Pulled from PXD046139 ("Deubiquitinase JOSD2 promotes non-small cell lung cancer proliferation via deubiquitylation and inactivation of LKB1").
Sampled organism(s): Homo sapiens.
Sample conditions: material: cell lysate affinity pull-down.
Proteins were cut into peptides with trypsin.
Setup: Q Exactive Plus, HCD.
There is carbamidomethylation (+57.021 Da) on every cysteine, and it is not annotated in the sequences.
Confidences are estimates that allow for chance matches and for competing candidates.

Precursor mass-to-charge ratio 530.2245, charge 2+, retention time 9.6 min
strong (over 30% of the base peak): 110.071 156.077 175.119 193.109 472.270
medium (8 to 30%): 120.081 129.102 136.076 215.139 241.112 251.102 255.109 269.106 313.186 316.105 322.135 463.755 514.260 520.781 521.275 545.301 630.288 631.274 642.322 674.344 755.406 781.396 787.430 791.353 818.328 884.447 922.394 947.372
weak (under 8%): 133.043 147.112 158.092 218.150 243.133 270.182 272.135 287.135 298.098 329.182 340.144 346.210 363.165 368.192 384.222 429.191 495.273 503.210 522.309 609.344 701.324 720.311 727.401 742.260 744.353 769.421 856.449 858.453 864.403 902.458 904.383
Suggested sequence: HMAYQLCH
Est. probability: 90%
Not ruled out: none
Calculated monoisotopic mass: 1058.4426 Da
Error: -7.7 ppm
Intensity explained: 35%
Source protein: Dual specificity protein kinase CLK3 (CLK3, P49761)
Protein's organism: Homo sapiens
Marked peaks: 110.071 is Imm-H | 133.043 is Imm-C(cam) | 136.076 is Imm-Y | 156.077 is y1 | 241.112 is a2 | 269.106 is b2 | 298.098 is y2-18 | 316.105 is y2 | 322.135 is b3-18 | 340.144 is b3 | 363.165 is internal AYQ | 429.191 is y3 | 503.210 is b4 | 631.274 is b5 | 720.311 is y5 | 744.353 is b6 | 791.353 is y6 | 904.383 is b7 | 922.394 is y7